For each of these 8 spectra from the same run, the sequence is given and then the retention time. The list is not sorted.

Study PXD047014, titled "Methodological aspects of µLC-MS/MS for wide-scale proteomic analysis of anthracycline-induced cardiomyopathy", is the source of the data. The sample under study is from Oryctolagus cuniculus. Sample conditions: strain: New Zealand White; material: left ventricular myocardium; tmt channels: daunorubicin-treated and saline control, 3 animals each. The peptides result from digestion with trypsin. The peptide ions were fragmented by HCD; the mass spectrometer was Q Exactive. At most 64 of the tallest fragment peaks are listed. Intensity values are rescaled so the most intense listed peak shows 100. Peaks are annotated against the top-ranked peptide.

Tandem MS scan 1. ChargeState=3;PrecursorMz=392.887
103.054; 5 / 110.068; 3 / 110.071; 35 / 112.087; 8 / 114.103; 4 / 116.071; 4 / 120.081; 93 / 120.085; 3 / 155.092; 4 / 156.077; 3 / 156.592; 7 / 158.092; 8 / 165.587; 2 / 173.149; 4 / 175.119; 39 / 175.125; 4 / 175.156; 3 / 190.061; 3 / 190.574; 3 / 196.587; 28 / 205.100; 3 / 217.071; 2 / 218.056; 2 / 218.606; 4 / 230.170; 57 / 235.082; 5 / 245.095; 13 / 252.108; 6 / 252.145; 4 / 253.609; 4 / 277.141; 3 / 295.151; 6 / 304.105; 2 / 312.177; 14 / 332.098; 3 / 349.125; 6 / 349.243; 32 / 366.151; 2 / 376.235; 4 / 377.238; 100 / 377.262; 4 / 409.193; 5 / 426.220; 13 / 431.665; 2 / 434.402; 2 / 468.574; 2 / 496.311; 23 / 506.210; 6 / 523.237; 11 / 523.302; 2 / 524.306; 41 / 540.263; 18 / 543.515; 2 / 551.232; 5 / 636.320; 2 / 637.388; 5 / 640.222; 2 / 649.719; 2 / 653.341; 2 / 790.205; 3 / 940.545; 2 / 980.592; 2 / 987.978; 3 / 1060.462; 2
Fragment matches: 175.119 -> y(1) +R; 312.177 -> y(2) +H; 156.592 -> y(2)²⁺; 426.220 -> y(3) +N; 540.263 -> y(4) +N; 653.341 -> y(5) +L; 377.238 -> b(1) +(tmt)-F; 524.306 -> b(2) +F; 637.388 -> b(3) +L; 158.092 -> y(1)-NH3; 295.151 -> y(2)-NH3; 409.193 -> y(3)-NH3; 205.100 -> y(3)-NH3²⁺; 523.237 -> y(4)-NH3; 636.320 -> y(5)-NH3; 349.243 -> a(1); 496.311 -> a(2); 252.108 -> internal NH; 366.151 -> internal NNH; 110.071 -> H immonium; 112.087 -> R-NH3 immonium; 120.081 -> F immonium; 230.170 -> intact tag
Best match: (tmt)-FFLNNHR
Confidence: near certain, 99%
tR = 48.4 min

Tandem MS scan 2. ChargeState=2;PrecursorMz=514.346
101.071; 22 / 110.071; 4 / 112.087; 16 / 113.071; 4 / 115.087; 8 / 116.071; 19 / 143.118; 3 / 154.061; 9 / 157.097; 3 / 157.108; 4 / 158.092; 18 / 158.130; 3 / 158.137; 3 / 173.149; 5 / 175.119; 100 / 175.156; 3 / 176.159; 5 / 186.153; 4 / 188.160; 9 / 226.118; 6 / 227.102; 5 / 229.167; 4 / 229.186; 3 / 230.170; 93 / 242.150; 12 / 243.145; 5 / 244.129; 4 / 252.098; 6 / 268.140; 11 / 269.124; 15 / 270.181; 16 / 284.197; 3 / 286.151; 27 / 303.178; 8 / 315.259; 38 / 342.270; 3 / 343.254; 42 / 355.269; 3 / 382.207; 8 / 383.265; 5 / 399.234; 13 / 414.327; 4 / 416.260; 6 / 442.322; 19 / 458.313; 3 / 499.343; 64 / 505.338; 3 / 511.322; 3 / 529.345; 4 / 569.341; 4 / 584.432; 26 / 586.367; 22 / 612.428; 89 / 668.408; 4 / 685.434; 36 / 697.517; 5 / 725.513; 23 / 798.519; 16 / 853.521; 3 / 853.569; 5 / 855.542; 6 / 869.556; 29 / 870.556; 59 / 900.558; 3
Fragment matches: 175.119 -> y(1) +R; 303.178 -> y(2) +Q; 416.260 -> y(3) +L; 529.345 -> y(4) +L; 586.367 -> y(5) +G; 685.434 -> y(6) +V; 343.254 -> b(1) +(tmt)-I; 442.322 -> b(2) +V; 499.343 -> b(3) +G; 612.428 -> b(4) +L; 725.513 -> b(5) +L; 853.569 -> b(6) +Q; 157.108 -> y(1)-H2O; 158.092 -> y(1)-NH3; 286.151 -> y(2)-NH3; 399.234 -> y(3)-NH3; 569.341 -> y(5)-NH3; 668.408 -> y(6)-NH3; 315.259 -> a(1); 414.327 -> a(2); 584.432 -> a(4); 697.517 -> a(5); 505.338 -> parent-H2O²⁺; 157.097 -> internal VG; 242.150 -> internal LQ; 270.181 -> internal VGL; 284.197 -> internal GLL; 383.265 -> internal VGLL; 101.071 -> Q immonium; 112.087 -> R-NH3 immonium; 230.170 -> intact tag
Best match: (tmt)-IVGLLQR
Confidence: near certain, 99%
tR = 63.4 min

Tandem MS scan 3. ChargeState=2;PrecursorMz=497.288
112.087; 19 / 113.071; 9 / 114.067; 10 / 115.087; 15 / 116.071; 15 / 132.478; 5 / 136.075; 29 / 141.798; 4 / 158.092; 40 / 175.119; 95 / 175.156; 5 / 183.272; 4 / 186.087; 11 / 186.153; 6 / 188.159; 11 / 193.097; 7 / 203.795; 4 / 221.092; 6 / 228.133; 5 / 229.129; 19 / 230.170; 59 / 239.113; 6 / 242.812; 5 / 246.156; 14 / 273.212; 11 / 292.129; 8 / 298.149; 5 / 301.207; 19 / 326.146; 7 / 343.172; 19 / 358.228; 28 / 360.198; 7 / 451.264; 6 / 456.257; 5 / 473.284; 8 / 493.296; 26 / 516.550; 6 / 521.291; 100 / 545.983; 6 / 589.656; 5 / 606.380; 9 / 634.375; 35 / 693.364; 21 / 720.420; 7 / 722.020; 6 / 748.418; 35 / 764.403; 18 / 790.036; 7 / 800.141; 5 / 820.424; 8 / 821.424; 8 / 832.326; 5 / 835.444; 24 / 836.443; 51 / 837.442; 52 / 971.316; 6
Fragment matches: 175.119 -> y(1) +R; 246.156 -> y(2) +A; 360.198 -> y(3) +N; 473.284 -> y(4) +L; 693.364 -> y(6) +GY; 301.207 -> b(1) +(tmt)-A; 358.228 -> b(2) +G; 521.291 -> b(3) +Y; 634.375 -> b(4) +L; 748.418 -> b(5) +N; 158.092 -> y(1)-NH3; 229.129 -> y(2)-NH3; 343.172 -> y(3)-NH3; 456.257 -> y(4)-NH3; 273.212 -> a(1); 493.296 -> a(3); 606.380 -> a(4); 720.420 -> a(5); 186.087 -> internal NA; 193.097 -> internal GY-CO; 221.092 -> internal GY; 228.133 -> internal LN; 112.087 -> R-NH3 immonium; 136.075 -> Y immonium; 230.170 -> intact tag
Best match: (tmt)-AGYLNAR
Confidence: near certain, 99%
tR = 33.6 min

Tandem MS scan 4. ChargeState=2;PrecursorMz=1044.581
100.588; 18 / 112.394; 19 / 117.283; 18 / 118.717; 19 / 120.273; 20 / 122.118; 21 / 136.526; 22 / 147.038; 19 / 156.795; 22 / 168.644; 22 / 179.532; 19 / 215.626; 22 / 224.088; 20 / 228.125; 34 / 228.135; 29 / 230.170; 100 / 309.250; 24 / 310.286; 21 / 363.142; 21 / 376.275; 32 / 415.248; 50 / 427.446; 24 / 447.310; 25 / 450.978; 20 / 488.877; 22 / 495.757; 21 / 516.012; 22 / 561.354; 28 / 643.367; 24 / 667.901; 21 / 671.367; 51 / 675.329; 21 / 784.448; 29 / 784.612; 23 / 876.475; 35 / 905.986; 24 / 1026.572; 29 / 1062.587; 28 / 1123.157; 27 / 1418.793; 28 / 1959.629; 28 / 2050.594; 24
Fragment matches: 376.275 -> y(1) +K(tmt); 447.310 -> y(2) +A; 561.354 -> y(3) +N; 876.475 -> y(5) +WE; 1062.587 -> y(7) +SV; 415.248 -> b(2) +(tmt)-AN; 671.367 -> b(4) +QQ; 784.448 -> b(5) +L; 1026.572 -> b(7) +LE; 643.367 -> a(4); 230.170 -> intact tag
Best match: (tmt)-ANQQLLESVWENAK(tmt)
Confidence: near certain, 99%
tR = 77.1 min

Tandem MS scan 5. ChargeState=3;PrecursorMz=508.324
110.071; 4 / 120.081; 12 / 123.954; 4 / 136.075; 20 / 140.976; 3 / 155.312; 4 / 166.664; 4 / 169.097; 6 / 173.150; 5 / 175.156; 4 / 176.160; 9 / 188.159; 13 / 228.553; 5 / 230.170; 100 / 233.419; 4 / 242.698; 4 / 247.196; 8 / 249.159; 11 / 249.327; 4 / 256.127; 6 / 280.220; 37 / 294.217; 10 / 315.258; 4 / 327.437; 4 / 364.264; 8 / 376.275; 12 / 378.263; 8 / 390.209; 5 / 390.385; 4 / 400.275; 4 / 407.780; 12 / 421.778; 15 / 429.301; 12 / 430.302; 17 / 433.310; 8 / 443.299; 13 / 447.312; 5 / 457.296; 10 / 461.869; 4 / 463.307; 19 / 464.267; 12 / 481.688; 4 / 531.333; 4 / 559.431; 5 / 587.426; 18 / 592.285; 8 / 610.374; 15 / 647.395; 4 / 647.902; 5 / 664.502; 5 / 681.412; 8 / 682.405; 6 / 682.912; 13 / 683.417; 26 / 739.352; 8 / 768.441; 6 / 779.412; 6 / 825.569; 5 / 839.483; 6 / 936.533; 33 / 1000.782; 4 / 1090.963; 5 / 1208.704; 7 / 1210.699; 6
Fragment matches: 376.275 -> y(1) +K(tmt); 463.307 -> y(2) +S; 610.374 -> y(3) +F; 681.412 -> y(4) +A; 768.441 -> y(5) +S; 839.483 -> y(6) +A; 936.533 -> y(7) +P; 587.426 -> b(1) +(tmt)-K(tmt); 294.217 -> b(1)²⁺; 378.263 -> b(3)²⁺ +PA; 421.778 -> b(4)²⁺ +S; 457.296 -> b(5)²⁺ +A; 559.431 -> a(1); 256.127 -> internal PAS; 120.081 -> F immonium; 230.170 -> intact tag
Best match: (tmt)-K(tmt)PASAFSK(tmt)
Confidence: near certain, 99%
tR = 43.5 min

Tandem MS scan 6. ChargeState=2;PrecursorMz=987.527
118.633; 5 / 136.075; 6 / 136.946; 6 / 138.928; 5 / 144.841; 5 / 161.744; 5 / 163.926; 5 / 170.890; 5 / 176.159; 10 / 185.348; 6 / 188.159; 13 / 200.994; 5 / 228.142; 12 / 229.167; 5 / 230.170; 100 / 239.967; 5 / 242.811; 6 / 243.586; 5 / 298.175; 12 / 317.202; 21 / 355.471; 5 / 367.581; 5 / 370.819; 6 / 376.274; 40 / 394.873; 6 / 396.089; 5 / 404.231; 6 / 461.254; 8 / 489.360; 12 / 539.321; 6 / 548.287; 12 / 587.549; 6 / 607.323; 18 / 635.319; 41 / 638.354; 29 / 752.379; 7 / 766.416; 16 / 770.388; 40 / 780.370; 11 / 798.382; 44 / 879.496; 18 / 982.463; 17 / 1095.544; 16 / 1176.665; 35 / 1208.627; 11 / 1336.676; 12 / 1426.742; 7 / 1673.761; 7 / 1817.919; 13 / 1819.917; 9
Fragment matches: 376.274 -> y(1) +K(tmt); 489.360 -> y(2) +L; 638.354 -> y(3) +C(mmts); 766.416 -> y(4) +Q; 879.496 -> y(5) +L; 1176.665 -> y(8) +PSL; 1426.742 -> y(10) +SY; 317.202 -> b(1) +(tmt)-S; 404.231 -> b(2) +S; 461.254 -> b(3) +G; 548.287 -> b(4) +S; 635.319 -> b(5) +S; 798.382 -> b(6) +Y; 982.463 -> b(8) +PS; 1095.544 -> b(9) +L; 1208.627 -> b(10) +L; 1336.676 -> b(11) +Q; 780.370 -> b(6)-H2O; 607.323 -> a(5); 770.388 -> a(6); 298.175 -> internal PSL; 539.321 -> internal PSLLQ; 136.075 -> Y immonium; 230.170 -> intact tag
Best match: (tmt)-SSGSSYPSLLQC(mmts)LK(tmt)
Confidence: near certain, 99%
tR = 83.4 min

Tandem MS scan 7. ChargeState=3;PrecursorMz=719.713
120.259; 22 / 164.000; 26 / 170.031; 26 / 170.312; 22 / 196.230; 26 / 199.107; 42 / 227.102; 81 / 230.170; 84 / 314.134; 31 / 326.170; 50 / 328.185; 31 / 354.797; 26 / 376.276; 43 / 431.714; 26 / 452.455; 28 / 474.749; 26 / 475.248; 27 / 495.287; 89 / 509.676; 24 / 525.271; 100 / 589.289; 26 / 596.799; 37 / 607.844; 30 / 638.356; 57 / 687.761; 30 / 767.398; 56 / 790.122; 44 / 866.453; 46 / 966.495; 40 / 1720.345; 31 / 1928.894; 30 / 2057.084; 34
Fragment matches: 376.276 -> y(1) +K(tmt); 525.271 -> y(2) +C(mmts); 638.356 -> y(3) +L; 767.398 -> y(4) +E; 495.287 -> b(2) +(tmt)-HQ; 966.495 -> b(6); 596.799 -> b(8)²⁺ +PE; 474.749 -> b(6)-H2O²⁺; 199.107 -> internal PT; 227.102 -> internal PE; 314.134 -> internal SPE; 326.170 -> internal PEV; 328.185 -> internal EVV; 230.170 -> intact tag; 475.248 -> b(6)-H2O²⁺ isotope
Best match: (tmt)-HQPTWSPEVVELC(mmts)K(tmt)
Confidence: near certain, 99%
tR = 77.5 min

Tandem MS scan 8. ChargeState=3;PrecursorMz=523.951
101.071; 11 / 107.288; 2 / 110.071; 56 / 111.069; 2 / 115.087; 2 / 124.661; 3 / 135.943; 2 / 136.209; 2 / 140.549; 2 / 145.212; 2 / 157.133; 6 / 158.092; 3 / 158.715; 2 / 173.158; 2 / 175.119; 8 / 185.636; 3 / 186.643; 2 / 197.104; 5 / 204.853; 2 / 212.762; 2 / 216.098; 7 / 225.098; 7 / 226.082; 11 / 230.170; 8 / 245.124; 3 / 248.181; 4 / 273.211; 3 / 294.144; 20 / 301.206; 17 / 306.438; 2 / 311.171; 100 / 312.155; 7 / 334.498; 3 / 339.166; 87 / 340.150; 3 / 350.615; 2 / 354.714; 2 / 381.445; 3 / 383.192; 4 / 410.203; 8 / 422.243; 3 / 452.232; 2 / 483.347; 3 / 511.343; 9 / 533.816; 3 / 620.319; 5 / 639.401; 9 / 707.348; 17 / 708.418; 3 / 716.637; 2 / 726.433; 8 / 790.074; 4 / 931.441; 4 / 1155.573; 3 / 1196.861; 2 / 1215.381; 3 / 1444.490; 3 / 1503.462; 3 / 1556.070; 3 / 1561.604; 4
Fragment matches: 175.119 -> y(1) +R; 620.319 -> y(5); 707.348 -> y(6) +S; 931.441 -> y(8) +SH; 301.206 -> b(1) +(tmt)-A; 511.343 -> b(3) +PL; 639.401 -> b(4) +Q; 726.433 -> b(5) +S; 158.092 -> y(1)-NH3; 245.124 -> y(2)-NH3; 708.418 -> b(5)-H2O; 273.211 -> a(1); 483.347 -> a(3); 101.071 -> Q immonium; 110.071 -> H immonium; 230.170 -> intact tag
Best match: (tmt)-APLQSHSQVMSR
Confidence: near certain, 99%
tR = 33.9 min